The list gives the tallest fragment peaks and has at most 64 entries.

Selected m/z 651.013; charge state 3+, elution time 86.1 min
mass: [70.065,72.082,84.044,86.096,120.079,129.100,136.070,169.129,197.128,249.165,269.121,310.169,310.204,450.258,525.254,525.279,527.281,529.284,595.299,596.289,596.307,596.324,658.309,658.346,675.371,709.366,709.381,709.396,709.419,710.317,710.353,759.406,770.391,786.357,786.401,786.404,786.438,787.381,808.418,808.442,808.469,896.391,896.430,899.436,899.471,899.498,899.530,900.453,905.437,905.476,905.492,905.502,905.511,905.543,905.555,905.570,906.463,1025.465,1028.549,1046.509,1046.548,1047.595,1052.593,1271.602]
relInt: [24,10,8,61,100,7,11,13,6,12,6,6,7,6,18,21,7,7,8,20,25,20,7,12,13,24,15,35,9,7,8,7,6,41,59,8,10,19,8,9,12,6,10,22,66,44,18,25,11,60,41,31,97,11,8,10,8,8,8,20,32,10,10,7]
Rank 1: KGTLEEQIFPVLAGSAYK
Confidence: secure
Mods: none
Calculated monoisotopic mass: 1950.0462 Da
Explained intensity: 46%
Cleavages seen: 10 of 17
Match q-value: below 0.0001
Source protein: Elongation factor G (fusA, A5VLK8)
Residues: 249-266
Neutral mass: 1950.017 Da
Order not shown by the fragments: K1-E5, G14-A16, Y17-K18
Annotation: 120.08 = imm(F) | 905.51 = y9 | 899.47 = b8 | 86.10 = imm(L/I) | 786.40 = b7 | 1046.55 = b9 | 596.31 = y6 | 70.07 = imm(P) | 525.28 = y5 | 709.38 = y7 | 658.35 = b6 | 808.47 = y8 | 72.08 = imm(V) | 1052.59 = y10 | 84.04 = imm(E-H2O) | 1028.55 = b9-H2O | 129.10 = y1-H2O | 529.28 = b5 | 450.26 = b8++ | 197.13 = PV internal | 310.17 = y2

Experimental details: The study characterizes membrane vesicles shed by Lactobacillus species and compares the protein content of purified vesicles with that of the producing cell pellets. Vesicles and pellets were harvested at 60 h from anaerobic MRS cultures in biological triplicate and analysed by shotgun proteomics. Experimental condition: organism: Lactobacillus reuteri; strain: ATCC 23272; material: cell pellet; time: 60 h growth; medium: MRS broth, anaerobic. Proteins were subjected to digestion with trypsin. The spectra were recorded on TripleTOF 5600.